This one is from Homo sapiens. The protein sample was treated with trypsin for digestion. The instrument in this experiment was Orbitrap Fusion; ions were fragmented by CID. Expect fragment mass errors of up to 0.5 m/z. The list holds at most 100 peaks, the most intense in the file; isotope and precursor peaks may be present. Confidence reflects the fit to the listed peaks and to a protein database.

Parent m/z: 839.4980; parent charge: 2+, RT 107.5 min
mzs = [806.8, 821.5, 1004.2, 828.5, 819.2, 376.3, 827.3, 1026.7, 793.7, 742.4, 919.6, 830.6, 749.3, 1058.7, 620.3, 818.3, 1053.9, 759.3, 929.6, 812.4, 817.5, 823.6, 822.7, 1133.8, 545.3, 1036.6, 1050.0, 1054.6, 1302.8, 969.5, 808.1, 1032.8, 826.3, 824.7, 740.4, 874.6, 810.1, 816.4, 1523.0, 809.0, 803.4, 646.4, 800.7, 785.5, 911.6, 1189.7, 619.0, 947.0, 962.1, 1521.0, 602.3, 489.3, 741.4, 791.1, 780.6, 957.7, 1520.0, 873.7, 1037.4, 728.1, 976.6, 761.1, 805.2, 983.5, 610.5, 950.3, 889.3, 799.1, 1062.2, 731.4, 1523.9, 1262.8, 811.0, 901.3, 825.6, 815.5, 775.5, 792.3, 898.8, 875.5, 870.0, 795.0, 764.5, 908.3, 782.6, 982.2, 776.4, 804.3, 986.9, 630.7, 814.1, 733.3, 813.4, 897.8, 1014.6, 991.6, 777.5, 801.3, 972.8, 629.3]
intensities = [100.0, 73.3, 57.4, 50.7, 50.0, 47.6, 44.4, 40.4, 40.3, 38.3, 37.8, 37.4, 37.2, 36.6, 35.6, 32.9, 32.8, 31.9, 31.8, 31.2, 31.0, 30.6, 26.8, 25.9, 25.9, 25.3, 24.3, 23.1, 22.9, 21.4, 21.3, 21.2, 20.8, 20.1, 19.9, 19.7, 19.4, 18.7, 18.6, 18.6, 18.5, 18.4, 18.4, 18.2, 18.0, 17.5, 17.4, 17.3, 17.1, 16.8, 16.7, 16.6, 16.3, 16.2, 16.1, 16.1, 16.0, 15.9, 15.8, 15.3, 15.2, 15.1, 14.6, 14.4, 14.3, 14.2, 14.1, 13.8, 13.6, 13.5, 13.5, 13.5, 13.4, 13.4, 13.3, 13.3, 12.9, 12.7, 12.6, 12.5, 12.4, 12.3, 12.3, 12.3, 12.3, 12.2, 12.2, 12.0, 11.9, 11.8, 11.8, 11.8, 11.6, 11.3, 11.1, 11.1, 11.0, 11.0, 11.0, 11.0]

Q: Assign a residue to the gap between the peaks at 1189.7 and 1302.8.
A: The residue matching the gap of 113.1 is leucine or isoleucine (L/I), residue mass 113.1.

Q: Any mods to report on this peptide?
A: Yes, report a TMT 6/10/11-plex tag on the N-terminus, acetylation on K6 and a TMT 6/10/11-plex tag on K10.

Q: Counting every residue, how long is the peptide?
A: Length: 10 residues.

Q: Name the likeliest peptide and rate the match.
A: (+229.16)-SVETLK(+42.01)EMIK(+229.16) (99%)

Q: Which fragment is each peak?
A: 376.3: y_1 | 489.3: y_2 | 545.3: b_3 | 602.3: y_3-H2O | 620.3: y_3 | 646.4: b_4 | 749.3: y_4 | 759.3: b_5 | 830.6: precursor-H2O 2+ | 911.6: b_6-H2O | 919.6: y_5 | 929.6: b_6 | 1032.8: y_6 | 1058.7: b_7 | 1133.8: y_7 | 1189.7: b_8 | 1262.8: y_8 | 1302.8: b_9

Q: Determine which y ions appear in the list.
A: y1, y2, y3, y4, y5, y6, y7 and y8.

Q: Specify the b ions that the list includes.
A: b3, b4, b5, b6, b7, b8 and b9.